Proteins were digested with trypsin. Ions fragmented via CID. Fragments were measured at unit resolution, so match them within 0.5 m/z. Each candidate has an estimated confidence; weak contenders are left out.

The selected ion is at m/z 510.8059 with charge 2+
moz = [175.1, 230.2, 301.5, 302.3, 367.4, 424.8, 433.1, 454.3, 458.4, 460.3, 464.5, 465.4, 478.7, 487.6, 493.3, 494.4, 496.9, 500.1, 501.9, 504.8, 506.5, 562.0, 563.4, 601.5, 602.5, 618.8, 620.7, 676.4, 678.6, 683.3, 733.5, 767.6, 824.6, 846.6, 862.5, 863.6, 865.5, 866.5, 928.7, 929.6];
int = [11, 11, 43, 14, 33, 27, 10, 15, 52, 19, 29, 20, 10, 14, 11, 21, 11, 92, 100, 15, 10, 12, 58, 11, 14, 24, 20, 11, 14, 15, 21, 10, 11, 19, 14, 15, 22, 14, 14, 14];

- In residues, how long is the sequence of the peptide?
  Length: 7 residues.

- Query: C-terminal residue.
  The residue is arginine (R).

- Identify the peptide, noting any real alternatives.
  [TMT6plex]-IDFAGLR [secure, 98%]

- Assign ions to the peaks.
  175.1 is y1 | 458.4 is b2 | 501.9 is parent-H2O++ | 563.4 is y5 | 676.4 is b4 | 733.5 is b5 | 846.6 is b6

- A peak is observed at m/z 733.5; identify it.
  Assignment for m/z 733.5: b5, i.e. the first 5 residues (IDFAG), charge 1+.

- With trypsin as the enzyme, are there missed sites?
  It has none.

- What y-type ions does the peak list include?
  y1 and y5.

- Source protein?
  Slit homolog 2 protein (Slit2, Q9R1B9), residues 73 to 79.